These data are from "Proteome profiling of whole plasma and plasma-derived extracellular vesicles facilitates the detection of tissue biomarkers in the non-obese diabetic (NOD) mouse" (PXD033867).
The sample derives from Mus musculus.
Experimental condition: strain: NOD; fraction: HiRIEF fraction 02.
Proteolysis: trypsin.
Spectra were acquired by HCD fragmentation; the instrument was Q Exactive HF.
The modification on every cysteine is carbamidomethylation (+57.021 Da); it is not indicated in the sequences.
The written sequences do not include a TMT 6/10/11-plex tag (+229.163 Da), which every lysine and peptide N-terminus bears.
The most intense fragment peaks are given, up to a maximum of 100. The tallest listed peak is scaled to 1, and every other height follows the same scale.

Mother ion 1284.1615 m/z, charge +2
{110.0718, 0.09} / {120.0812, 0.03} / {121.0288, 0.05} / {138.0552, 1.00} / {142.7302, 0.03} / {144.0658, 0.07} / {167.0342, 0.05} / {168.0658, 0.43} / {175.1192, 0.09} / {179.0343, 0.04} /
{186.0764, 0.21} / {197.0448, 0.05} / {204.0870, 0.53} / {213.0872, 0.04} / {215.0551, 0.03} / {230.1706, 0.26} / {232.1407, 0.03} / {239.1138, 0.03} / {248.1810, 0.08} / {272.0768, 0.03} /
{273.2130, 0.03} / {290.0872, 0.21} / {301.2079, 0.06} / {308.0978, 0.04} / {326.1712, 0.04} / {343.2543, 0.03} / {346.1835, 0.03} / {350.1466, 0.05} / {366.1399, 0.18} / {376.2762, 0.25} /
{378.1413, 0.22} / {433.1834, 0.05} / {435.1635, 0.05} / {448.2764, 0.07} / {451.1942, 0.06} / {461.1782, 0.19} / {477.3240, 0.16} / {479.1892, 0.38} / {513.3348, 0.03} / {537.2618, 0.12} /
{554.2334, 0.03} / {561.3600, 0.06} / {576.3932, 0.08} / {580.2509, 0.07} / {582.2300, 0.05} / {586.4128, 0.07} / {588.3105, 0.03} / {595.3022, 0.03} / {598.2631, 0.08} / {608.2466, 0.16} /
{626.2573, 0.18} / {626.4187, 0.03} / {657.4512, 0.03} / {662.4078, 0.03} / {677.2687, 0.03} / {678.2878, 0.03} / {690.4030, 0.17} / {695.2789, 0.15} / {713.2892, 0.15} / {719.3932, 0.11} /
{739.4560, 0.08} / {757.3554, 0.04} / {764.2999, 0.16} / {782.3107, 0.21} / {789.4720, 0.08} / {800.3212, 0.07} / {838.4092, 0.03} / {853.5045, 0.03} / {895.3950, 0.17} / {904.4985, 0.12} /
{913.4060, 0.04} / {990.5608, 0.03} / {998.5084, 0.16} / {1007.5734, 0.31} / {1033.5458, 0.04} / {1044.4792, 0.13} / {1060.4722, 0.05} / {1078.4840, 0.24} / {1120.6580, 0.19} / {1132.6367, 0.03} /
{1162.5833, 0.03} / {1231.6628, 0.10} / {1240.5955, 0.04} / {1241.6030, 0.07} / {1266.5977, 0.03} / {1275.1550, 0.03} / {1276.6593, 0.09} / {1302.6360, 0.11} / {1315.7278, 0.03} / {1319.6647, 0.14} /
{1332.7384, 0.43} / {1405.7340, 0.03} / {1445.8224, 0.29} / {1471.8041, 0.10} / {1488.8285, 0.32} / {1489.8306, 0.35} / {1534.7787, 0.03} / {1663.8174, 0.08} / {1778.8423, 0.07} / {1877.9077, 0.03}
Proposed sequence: AFLEVN[+0.9840]EEGSEAAASTSVVITGR [strong]
Modified residues: deamidation on N6; Chemical formula: C107[13C]4H180N27[15N]O41; Monoisotopic mass: 2566.2965 Da; Share of listed intensity explained: 12%; Backbone bonds with an ion: 12 of 22; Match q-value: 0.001; Species: Mus musculus
Fragment ions: 230.1706 = whole tag, 690.4030 = b_4, 904.4985 = b_6, 175.1192 = y_1, 789.4720 = b_5, 1663.8174 = y_17, 448.2764 = b_2, 1778.8423 = y_18, 301.2079 = b_1, 561.3600 = b_3, 1033.5458 = b_7, 232.1407 = y_2, 1132.6367 = y_12, 1877.9077 = y_19, 990.5608 = y_10, 1162.5833 = b_8, 1275.1550 = parent-H2O^2, 120.0812 = Imm-F, 662.4078 = a_4, 1405.7340 = y_15, 273.2130 = a_1, 1534.7787 = y_16